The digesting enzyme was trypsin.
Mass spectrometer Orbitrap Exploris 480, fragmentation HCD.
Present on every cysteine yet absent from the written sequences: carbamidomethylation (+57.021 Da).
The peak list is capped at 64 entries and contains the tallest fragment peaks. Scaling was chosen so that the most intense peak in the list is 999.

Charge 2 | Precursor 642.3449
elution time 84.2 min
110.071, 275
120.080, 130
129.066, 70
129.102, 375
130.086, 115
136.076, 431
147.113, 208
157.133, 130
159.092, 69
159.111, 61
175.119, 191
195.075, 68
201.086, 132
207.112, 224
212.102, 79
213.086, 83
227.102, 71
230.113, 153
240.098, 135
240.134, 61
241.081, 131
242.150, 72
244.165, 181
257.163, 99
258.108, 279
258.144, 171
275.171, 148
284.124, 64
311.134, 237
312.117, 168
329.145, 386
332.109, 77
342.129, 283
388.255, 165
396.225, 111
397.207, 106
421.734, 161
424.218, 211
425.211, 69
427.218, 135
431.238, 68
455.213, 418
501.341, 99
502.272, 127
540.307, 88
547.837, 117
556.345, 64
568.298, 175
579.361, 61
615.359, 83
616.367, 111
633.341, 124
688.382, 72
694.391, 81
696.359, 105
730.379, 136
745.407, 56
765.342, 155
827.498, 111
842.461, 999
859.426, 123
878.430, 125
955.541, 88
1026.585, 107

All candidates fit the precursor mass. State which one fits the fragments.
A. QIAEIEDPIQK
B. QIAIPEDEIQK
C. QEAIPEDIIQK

C, peptide QEAIPEDIIQK.

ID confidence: very strong
Explained peaks: y1-H2O+ (129.102), y1-NH3+ (130.086), y1+ (147.113), EA internal (201.086), PE internal (227.102), a2+ (230.113), b2-H2O+ (240.098), b2-NH3+ (241.081), IQ internal (242.150), y2-H2O+ (257.163), b2+ (258.108), y2-NH3+ (258.144), y2+ (275.171), b3-H2O+ (311.134), b3-NH3+ (312.117), b3+ (329.145), PED internal (342.129), y3+ (388.255), y7++ (421.734), b4-H2O+ (424.218), IPED internal (455.213), y4+ (501.341), PEDII internal (568.298), y5+ (616.367), p-H2O++ (633.341), PEDIIQ internal (696.359), y6+ (745.407), b7-H2O+ (765.342), y7+ (842.461), b8-H2O+ (878.430), y8+ (955.541), y9+ (1026.585)